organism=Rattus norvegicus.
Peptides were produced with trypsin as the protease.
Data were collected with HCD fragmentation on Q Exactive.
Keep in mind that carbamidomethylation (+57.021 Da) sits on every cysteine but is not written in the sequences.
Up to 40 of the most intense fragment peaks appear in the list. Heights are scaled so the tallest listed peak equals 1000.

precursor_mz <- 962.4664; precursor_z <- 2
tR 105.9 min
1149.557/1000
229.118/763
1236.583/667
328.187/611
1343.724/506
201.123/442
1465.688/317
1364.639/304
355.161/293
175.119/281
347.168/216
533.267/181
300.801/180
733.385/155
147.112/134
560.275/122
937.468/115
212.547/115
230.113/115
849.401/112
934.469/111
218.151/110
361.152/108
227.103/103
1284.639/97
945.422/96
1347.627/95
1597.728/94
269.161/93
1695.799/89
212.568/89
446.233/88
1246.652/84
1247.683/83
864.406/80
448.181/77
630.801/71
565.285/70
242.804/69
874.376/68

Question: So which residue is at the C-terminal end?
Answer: R = arginine.

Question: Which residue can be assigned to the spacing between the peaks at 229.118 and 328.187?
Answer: They sit 99.069 apart, and that matches valine (V) (residue mass 99.068).

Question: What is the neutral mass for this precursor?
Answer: The calculation (m/z − 1.00728) × 2 returns 1922.918 Da.

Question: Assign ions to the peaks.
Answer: y1 at 175.12, y3 at 347.17, y4 at 446.23, y5 at 533.27, y7 at 733.39, y11 at 1149.56, y12 at 1236.58, y13 at 1364.64, y14 at 1465.69, y16 at 1695.80, b2 at 229.12, b3 at 328.19, b5 at 560.28, y13-NH3 at 1347.63, a2 at 201.12, internal-TQ at 230.11, internal-MTQ at 361.15

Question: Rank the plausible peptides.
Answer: DIVMTQSPTSMSISVGDR
How sure: almost certain, 99%

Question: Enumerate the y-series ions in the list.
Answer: y1, y3, y4, y5, y7, y11, y12, y13, y14 and y16.

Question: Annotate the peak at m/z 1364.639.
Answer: At m/z 1364.639 the ion is y13, which denotes the last 13 residues (QSPTSMSISVGDR), charge 1+.

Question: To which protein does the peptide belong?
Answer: RCG56561 (rCG_56561, A6IA53), residues 21 to 38 (not unique: other genes encoding it, 1).

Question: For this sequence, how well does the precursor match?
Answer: By calculation the m/z is 962.4612, which means an error of +5.4 ppm.